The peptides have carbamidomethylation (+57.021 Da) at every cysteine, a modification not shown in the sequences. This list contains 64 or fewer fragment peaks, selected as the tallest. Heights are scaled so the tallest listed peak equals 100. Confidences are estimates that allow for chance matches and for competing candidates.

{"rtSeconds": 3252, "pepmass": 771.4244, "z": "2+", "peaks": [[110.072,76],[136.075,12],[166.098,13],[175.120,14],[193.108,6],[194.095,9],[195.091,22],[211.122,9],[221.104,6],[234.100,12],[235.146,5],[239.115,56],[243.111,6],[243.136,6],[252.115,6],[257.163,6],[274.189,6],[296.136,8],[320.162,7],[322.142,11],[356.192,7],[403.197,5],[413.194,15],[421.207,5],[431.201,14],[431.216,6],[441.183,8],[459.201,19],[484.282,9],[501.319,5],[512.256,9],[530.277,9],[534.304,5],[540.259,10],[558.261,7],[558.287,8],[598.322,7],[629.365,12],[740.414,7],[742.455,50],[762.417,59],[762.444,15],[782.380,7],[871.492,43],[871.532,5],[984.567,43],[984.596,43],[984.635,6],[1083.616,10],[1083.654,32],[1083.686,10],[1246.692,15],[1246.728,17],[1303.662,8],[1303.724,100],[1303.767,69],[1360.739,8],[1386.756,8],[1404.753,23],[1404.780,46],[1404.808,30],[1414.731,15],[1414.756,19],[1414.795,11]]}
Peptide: HTGYVIELQNIVR
How sure: high, 99%
Mods: none | Calculated monoisotopic mass: 1540.8362 Da | Bonds covered: 11 of 12 | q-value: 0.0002 | Source protein: Glutamine--tRNA ligase (Qars1, Q8BML9) | Species: Mus musculus | Observed mass: 1540.834 Da | Residues the ladder does not order: N10-I11
Annotated peaks: 1303.72 (y11); 110.07 (imm(H)); 762.42 (p-H2O^2); 239.12 (b2); 742.46 (y6); 1404.78 (y12); 871.49 (y7); 984.60 (y8); 1083.65 (y9); 459.20 (b4); 1246.73 (y10); 431.20 (a4); 175.12 (y1); 136.08 (imm(Y)); 629.37 (y5); 322.14 (internal-TGY); 540.26 (b5-H2O); 211.12 (a2); 484.28 (y4-NH3); 296.14 (b3); 1386.76 (y12-H2O); 441.18 (b4-H2O); 782.38 (b7-H2O); 320.16 (internal-GYV); 558.26 (b5); 356.19 (internal-LQN); 221.10 (b2-H2O); 274.19 (y2); 243.14 (internal-IE); 243.11 (internal-QN); 257.16 (y2-NH3); 421.21 (internal-TGYV); 501.32 (y4)

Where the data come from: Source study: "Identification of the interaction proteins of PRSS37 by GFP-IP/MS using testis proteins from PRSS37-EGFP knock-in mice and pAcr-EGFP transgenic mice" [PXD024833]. Taxon: Mus musculus. The sample: material: testis; genotype: PRSS37-EGFP knock-in heterozygous; extract: anti-GFP immunoprecipitation. Enzymatic digestion was performed using trypsin. Mass spectrometer used: TripleTOF 5600.